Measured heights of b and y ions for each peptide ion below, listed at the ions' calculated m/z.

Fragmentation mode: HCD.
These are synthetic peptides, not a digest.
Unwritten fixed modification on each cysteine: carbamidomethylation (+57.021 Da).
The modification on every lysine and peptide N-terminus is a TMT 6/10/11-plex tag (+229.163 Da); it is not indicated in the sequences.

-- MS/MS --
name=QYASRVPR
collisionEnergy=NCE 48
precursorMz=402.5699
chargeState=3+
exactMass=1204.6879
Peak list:
	175.12 | 0.63 "y1"
	272.17 | 0.42 "y2"
	307.69 | 0.02 "y5 2+"
	343.21 | 0.05 "y6 2+"
	358.23 | 1.00 "b1"
	371.24 | 0.14 "y3"
	418.23 | 0.06 "b5 2+"
	424.74 | 0.03 "y7 2+"
	521.29 | 0.25 "b2"
	592.33 | 0.10 "b3"
	679.36 | 0.06 "b4"

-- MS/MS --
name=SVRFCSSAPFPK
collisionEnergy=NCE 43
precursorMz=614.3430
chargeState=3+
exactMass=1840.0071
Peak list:
	237.17 | 0.06 "y2 2+"
	286.69 | 0.05 "b3 2+"
	317.20 | 0.16 "b1"
	376.28 | 0.33 "y1"
	416.27 | 0.07 "b2"
	473.33 | 1.00 "y2"
	483.76 | 0.02 "b6 2+"
	527.27 | 0.12 "b7 2+"
	562.79 | 0.07 "b8 2+"
	572.37 | 0.03 "b3"
	611.32 | 0.06 "b9 2+"
	620.40 | 0.09 "y3"
	684.85 | 0.02 "b10 2+"
	717.45 | 0.08 "y4"
	719.44 | 0.02 "b4"
	879.47 | 0.03 "b5"
	1053.53 | 0.04 "b7"
	1124.57 | 0.03 "b8"

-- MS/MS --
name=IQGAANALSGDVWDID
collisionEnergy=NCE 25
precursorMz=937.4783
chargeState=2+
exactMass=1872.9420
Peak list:
	247.13 | 0.16 "y2"
	343.25 | 0.13 "b1"
	471.31 | 0.11 "b2"
	548.24 | 0.21 "y4"
	599.37 | 0.18 "b4"
	670.41 | 0.24 "b5"
	784.45 | 0.21 "b6"
	855.49 | 0.58 "b7"
	968.57 | 1.00 "b8"
	1055.60 | 0.37 "b9"
	1112.63 | 0.11 "b10"
	1227.65 | 0.47 "b11"
	1326.72 | 0.68 "b12"

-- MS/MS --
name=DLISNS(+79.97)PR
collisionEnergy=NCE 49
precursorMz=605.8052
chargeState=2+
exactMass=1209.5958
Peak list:
	175.12 | 0.65 "y1"
	272.17 | 0.59 "y2"
	345.20 | 1.00 "b1"
	458.28 | 0.62 "b2"
	571.37 | 0.20 "b3"
	658.40 | 0.07 "b4"
	772.44 | 0.06 "b5"